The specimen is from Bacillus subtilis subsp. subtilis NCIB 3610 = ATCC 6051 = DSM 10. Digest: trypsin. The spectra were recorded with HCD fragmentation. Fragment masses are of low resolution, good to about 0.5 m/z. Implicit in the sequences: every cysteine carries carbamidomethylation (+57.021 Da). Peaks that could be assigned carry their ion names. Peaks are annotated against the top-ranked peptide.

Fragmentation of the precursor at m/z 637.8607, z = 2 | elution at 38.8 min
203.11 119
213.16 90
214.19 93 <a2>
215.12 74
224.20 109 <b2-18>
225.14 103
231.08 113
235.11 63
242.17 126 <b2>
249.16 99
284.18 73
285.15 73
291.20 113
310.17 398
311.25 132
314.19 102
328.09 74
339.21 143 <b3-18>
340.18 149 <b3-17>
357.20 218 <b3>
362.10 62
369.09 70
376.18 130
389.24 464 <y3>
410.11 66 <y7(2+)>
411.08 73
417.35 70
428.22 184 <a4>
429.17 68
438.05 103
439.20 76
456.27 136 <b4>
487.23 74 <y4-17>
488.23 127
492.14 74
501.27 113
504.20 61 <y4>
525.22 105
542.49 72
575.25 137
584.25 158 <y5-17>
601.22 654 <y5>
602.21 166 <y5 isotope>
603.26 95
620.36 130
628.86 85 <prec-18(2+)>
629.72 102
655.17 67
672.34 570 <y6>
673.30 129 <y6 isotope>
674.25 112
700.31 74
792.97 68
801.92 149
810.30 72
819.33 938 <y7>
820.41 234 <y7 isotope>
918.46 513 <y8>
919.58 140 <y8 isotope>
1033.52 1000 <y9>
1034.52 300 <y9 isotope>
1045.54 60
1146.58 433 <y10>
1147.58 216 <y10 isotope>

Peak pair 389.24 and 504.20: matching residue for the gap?
A difference of 114.96 is observed; it matches aspartate (D), residue mass 115.03.

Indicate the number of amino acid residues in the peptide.
Peptide length = 11 residues.

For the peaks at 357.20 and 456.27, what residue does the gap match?
The interval measures 99.07 and matches valine (V), residue mass 99.07.

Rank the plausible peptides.
KLDVFAPDTLR
Match confidence: firm

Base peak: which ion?
m/z 1033.52: y9, the last 9 residues (DVFAPDTLR), charge 1+.

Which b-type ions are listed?
b2, b3 and b4.

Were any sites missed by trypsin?
Missed sites: 1, after K1.